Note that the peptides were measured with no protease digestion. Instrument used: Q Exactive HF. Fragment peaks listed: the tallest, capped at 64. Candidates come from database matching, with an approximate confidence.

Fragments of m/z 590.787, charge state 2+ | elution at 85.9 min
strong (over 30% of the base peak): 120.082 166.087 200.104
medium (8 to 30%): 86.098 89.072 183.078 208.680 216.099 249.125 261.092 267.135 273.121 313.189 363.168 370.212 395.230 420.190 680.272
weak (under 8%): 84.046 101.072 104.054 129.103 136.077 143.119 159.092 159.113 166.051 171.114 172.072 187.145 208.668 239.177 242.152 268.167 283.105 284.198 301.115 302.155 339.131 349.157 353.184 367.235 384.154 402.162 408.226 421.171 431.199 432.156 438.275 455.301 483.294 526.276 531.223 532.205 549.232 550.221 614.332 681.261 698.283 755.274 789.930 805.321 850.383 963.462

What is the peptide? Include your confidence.
AQIGLMEGNTF (prob. 99%)

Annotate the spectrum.
166.09 y1 +F, 267.14 y2 +T, 698.28 y6, 200.10 b2 +AQ, 313.19 b3 +I, 370.21 b4 +G, 483.29 b5 +L, 614.33 b6 +M, 249.13 y2-H2O, 363.17 y3-H2O, 420.19 y4-H2O, 421.17 y4-NH3, 549.23 y5-H2O, 550.22 y5-NH3, 680.27 y6-H2O, 681.26 y6-NH3, 850.38 y8-H2O, 963.46 y9-H2O, 183.08 b2-NH3, 353.18 b4-NH3, 455.30 a5, 143.12 int. IG-CO, 171.11 int. IG, 172.07 int. GN, 216.10 int. NT, 242.15 int. QI, 261.09 int. ME, 273.12 int. GNT, 283.11 int. EGN-H2O, 284.20 int. IGL, 301.12 int. EGN, 302.16 int. GLM, 402.16 int. EGNT, 431.20 int. GLME, 432.16 int. MEGN, 84.05 immonium E-H2O, 86.10 immonium L/I, 101.07 immonium Q, 104.05 immonium M, 120.08 immonium F

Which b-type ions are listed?
b2, b3, b4, b5 and b6.

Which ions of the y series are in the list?
y1, y2 and y6.

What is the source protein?
Transformation/transcription domain-associated protein (TRRAP, Q9Y4A5), residues 1304 to 1314.